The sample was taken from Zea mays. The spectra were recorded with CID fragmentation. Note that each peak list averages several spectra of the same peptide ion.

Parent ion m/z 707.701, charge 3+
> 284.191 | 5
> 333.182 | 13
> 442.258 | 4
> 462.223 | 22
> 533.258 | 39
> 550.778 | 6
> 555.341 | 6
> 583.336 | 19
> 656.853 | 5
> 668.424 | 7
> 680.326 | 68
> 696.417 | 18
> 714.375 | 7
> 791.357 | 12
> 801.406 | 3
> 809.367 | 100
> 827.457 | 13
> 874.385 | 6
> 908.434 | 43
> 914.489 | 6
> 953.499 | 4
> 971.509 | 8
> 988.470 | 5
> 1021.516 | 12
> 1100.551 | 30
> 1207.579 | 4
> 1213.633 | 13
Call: IIGLGEIMSGELVEFAEGTR, probability 0.99
Modifications: none; Elemental formula: C93H153N23O31S; Intensity explained: 92%; Bond coverage: 13 of 19; Source protein: ATP synthase subunit alpha, chloroplastic (atpA, P05022); Residues: 42-61
Interpreted peaks:
* 284.191 = b3
* 333.182 = y3
* 462.223 = y4
* 533.258 = y5
* 555.341 = a6
* 583.336 = b6
* 668.424 = a7
* 680.326 = y6
* 696.417 = b7
* 791.357 = y7-H2O
* 809.367 = y7
* 827.457 = b8
* 908.434 = y8
* 914.489 = b9
* 953.499 = b10-H2O
* 971.509 = b10
* 1021.516 = y9
* 1100.551 = b11
* 1207.579 = y11
* 1213.633 = b12